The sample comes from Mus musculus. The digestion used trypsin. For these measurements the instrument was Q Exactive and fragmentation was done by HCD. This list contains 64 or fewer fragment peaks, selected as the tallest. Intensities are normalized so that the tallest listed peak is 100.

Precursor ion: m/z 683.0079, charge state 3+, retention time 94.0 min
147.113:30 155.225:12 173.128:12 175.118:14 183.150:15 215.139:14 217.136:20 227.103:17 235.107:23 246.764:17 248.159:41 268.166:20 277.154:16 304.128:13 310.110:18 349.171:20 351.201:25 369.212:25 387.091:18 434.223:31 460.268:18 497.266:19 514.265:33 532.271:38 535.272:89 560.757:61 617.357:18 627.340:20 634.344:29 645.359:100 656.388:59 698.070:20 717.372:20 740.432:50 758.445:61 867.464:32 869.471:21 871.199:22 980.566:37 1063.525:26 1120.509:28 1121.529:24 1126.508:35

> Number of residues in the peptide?
It has 19 residues.

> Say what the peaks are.
147.113 y1
248.159 y2
434.223 y4
535.272 y5
634.344 y6
1126.508 y11
268.166 b3
369.212 b4
532.271 b5
645.359 b6
758.445 b7
717.372 y7-64
351.201 b4-18
514.265 b5-18
627.340 b6-18
740.432 b7-18
183.150 a2
277.154 YI internal

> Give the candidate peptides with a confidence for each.
PLGTYILYGSSNM(ox)VTGETK [99%]

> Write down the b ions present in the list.
b3, b4, b5, b6 and b7.

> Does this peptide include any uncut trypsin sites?
Missed cleavages: none.